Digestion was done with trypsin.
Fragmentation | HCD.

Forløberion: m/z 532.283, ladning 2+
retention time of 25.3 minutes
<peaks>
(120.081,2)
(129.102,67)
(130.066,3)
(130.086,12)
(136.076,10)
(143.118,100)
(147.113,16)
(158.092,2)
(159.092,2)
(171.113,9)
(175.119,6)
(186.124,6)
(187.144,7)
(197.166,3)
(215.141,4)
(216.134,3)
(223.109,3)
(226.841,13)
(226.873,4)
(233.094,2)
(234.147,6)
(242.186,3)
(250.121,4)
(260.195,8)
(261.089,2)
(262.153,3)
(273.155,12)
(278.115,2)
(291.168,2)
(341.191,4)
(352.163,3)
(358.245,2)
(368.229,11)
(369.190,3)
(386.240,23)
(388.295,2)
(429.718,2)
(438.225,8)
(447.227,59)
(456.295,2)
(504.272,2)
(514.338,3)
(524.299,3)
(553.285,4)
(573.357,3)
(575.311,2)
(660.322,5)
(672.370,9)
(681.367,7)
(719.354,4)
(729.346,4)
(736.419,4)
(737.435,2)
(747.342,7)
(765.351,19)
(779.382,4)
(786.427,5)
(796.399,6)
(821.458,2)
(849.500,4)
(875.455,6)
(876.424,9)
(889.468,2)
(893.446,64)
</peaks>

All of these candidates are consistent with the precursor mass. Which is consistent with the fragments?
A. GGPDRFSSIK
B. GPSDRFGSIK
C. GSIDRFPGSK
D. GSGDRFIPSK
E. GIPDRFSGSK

Answer: E

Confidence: firm
Labelled peaks:
| m/z | ion |
|---|---|
| 120.081 | immonium F |
| 129.102 | y1-H2O |
| 130.086 | y1-NH3 |
| 143.118 | a2 |
| 147.113 | y1 |
| 171.113 | b2 |
| 216.134 | y2-H2O |
| 234.147 | y2 |
| 273.155 | y3-H2O |
| 291.168 | y3 |
| 341.191 | y6^2 |
| 369.190 | internal-PDR |
| 438.225 | y8-H2O^2 |
| 447.227 | y8^2 |
| 681.367 | y6 |
| 796.399 | y7 |
| 876.424 | y8-NH3 |
| 893.446 | y8 |